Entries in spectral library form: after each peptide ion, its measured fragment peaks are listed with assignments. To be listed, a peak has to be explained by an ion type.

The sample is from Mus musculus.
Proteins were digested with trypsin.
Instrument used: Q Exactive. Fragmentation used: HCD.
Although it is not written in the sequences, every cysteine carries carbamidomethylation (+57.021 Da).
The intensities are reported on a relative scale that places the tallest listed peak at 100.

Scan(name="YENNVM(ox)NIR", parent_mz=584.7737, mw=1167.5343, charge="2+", ions={84.044: (19, "imm(E-H2O)"), 86.096: (22, "imm(L/I)"), 102.055: (22, "imm(E)"), 136.075: (100, "imm(Y)"), 175.118: (20, "y1"), 265.117: (53, "a2"), 288.200: (8, "y2"), 293.111: (19, "b2"), 402.243: (11, "y3"), 485.281: (19, "y4-CH4SO"), 549.277: (25, "y4"), 648.346: (13, "y5"), 698.391: (11, "y6-CH4SO"), 762.389: (8, "y6"), 812.432: (39, "y7-CH4SO"), 876.431: (26, "y7")})
Conf.: 0.99

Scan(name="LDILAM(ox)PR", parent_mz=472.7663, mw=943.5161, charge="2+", ions={70.065: (21, "imm(P)"), 86.096: (100, "imm(L/I)"), 175.118: (18, "y1"), 201.122: (9, "a2"), 229.116: (8, "b2"), 426.244: (5, "y4-CH4SO"), 490.242: (9, "y4"), 539.327: (6, "y5-CH4SO"), 603.325: (8, "y5")})
Conf.: 0.99

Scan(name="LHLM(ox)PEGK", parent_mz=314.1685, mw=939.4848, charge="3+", ions={70.065: (39, "imm(P)"), 84.045: (4, "imm(E-H2O)"), 84.081: (17, "imm(K-NH3)"), 86.097: (100, "imm(L/I)"), 110.071: (12, "imm(H)"), 129.102: (14, "y1-H2O"), 130.086: (6, "y1-NH3"), 147.112: (8, "y1"), 186.123: (4, "y2-H2O"), 204.134: (9, "y2"), 251.148: (18, "b2"), 364.232: (17, "b3"), 430.227: (5, "y4"), 511.263: (5, "b4")})
Conf.: 0.99

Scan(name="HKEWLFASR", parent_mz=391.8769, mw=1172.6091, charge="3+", ions={84.045: (13, "imm(E-H2O)"), 84.081: (31, "imm(K-NH3)"), 86.096: (100, "imm(L/I)"), 102.055: (12, "imm(E)"), 110.071: (23, "imm(H)"), 120.080: (81, "imm(F)"), 158.092: (7, "y1-NH3"), 159.091: (6, "imm(W)"), 175.118: (32, "y1"), 262.149: (6, "y2"), 333.186: (19, "y3"), 377.194: (17, "b3-H2O"), 480.254: (33, "y4")})
Conf.: 0.99